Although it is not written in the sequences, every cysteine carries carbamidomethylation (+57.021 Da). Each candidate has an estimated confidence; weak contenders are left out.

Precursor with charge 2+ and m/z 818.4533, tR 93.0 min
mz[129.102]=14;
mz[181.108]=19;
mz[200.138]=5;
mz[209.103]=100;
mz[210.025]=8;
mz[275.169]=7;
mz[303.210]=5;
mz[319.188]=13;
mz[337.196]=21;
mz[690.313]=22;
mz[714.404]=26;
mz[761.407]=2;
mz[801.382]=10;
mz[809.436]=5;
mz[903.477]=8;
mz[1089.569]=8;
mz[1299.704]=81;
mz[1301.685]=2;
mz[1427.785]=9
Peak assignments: 129.10 -> y1-H2O; 181.11 -> a2; 200.14 -> y2-H2O; 209.10 -> b2; 275.17 -> y3; 319.19 -> b3-H2O; 337.20 -> b3; 714.40 -> y14++; 809.44 -> precursor-H2O++; 903.48 -> y9; 1089.57 -> y11; 1299.70 -> y13; 1427.79 -> y14
Proposed peptide: HAKPISVGLNCALGAK [90%]
Modified residues: only the fixed ones; Elemental formula: C71H122N22O20S; Matched intensity: 86%; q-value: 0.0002; Measured neutral mass: 1634.892 Da; Order not shown by the fragments: H1-A2, P4-I5, S6-V7, G8-L13, G14-K16

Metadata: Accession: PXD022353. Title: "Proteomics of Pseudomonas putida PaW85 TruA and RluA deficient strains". In terms of species, the sample is from Pseudomonas putida KT2440. Conditions of this sample: strain: PaW85 (KT2440 isogenic); material: whole cells; genotype: wild type; medium: M9 glucose + casamino acids; time: mid-log phase. Peptides were generated by digestion with trypsin. Measurements were performed with LTQ Orbitrap XL as the instrument.